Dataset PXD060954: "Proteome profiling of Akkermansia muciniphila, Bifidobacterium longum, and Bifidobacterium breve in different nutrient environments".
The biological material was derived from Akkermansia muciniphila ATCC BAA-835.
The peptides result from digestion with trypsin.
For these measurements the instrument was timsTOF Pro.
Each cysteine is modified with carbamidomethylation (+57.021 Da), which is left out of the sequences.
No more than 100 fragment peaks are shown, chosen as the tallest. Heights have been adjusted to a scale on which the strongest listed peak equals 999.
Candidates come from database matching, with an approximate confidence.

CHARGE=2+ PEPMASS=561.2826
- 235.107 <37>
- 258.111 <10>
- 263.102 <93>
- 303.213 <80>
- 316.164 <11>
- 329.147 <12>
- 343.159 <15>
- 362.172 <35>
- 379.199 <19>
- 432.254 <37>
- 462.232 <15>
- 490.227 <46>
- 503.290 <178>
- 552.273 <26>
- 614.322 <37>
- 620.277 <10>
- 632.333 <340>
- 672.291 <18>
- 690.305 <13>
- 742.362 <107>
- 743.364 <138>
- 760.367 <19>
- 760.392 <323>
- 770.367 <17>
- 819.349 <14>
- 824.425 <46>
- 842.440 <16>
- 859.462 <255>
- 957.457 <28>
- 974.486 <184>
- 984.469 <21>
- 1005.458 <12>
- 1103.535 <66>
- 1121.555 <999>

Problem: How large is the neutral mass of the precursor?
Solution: That works out to 1120.551 Da: (m/z − 1.00728) × 2.

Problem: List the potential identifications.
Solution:
- FDVQEAEKR 99%

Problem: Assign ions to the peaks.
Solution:
mz,ion
235.107,a(2)+
263.102,b(2)+
303.213,y(2)+
329.147,internal QEA
343.159,internal DVQ
362.172,b(3)+
432.254,y(3)+
462.232,a(4)+
490.227,b(4)+
503.290,y(4)+
552.273,p-H2O++
614.322,y(5)-H2O+
632.333,y(5)+
672.291,b(6)-H2O+
690.305,b(6)+
743.364,y(6)-NH3+
760.392,y(6)+
819.349,b(7)+
842.440,y(7)-NH3+
859.462,y(7)+
957.457,y(8)-NH3+
974.486,y(8)+
1121.555,p+

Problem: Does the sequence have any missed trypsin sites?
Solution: Number missed: 1, directly after K8.

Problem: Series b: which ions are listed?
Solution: b2, b3, b4, b6 and b7.

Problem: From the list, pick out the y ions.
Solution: y2, y3, y4, y5, y6, y7 and y8.

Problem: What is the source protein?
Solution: Transcription termination/antitermination protein NusA (nusA, B2UQQ4), residues 346 to 354.